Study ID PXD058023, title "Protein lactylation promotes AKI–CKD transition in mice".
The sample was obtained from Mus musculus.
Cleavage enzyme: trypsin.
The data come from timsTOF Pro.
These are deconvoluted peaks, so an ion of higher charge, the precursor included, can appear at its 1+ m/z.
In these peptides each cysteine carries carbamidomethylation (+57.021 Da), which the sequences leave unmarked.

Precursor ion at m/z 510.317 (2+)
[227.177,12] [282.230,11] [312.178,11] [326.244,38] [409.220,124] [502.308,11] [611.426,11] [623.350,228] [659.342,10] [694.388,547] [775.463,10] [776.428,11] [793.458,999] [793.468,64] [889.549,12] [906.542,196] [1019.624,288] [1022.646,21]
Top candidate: LLVAK[hydroxyisobutyryl]AYR - fairly confident
PTMs: hydroxyisobutyrylation on K5
Theoretical neutral mass: 1018.6175 Da
Share of listed intensity explained: 94%
Backbone bonds with an ion: 5 of 7
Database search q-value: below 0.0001
Organism: Mus musculus
Precursor neutral mass: 1018.619 Da
Residues the ladder does not order: A6-R8
Annotation: 409.220 is y3+, 623.350 is y4+, 312.178 is y4++, 694.388 is y5+, 793.458 is y6+, 906.542 is y7+, 227.177 is b2+, 326.244 is b3+, 776.428 is y6-NH3+, 1019.624 is prec+